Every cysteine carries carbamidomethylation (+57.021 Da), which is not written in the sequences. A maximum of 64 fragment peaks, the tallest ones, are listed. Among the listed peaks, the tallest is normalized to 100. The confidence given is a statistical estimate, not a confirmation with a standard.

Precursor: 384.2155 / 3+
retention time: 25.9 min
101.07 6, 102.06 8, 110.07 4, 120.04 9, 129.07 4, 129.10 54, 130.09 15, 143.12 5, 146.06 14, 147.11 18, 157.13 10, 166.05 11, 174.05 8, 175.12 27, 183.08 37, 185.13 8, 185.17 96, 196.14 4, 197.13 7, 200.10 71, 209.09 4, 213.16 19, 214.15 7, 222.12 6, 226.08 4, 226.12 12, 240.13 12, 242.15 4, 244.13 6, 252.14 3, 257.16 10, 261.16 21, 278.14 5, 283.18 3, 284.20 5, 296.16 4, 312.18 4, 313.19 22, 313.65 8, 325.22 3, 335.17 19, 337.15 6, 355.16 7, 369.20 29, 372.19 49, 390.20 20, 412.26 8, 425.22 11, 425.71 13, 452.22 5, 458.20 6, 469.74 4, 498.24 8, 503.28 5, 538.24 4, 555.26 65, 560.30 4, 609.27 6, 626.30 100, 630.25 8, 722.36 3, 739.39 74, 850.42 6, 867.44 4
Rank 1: VIAQIAGEGHR
Estimated probability: 0.99
Modifications: none
Molecular formula: C49H83N17O15
Precursor error: -0.7 ppm
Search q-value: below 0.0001
Precursor neutral mass: 1149.625 Da
Order not shown by the fragments: V1-I2
Peak assignments:
101.07  Imm-Q
102.06  Imm-E
110.07  Imm-H
129.07  int(AG)
157.13  int(IA-CO)
175.12  y1
185.13  int(IA)
185.17  a2
200.10  int(AQ)
213.16  b2
214.15  int(QI-CO)
242.15  int(QI)
278.14  y5²⁺
284.20  b3
312.18  y2
313.19  int(IAQ)
313.65  y6²⁺
369.20  y3
412.26  b4
425.22  y8-H2O²⁺
425.71  y8-NH3²⁺
469.74  y9²⁺
498.24  y4
538.24  y5-NH3
555.26  y5
609.27  y6-NH3
626.30  y6
722.36  y7-NH3
739.39  y7
850.42  y8-NH3
867.44  y8

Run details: Experimental condition: organism: Arabidopsis thaliana; strain: Col-0; material: purified chloroplasts from rosette leaves; time: about 9 weeks after sowing; medium: potting mix, short day (10 h light); extract: PreOmics iST lysis, S-trap tryptic digest. Digested with trypsin. Instrument: Q Exactive HF (fragmentation by HCD).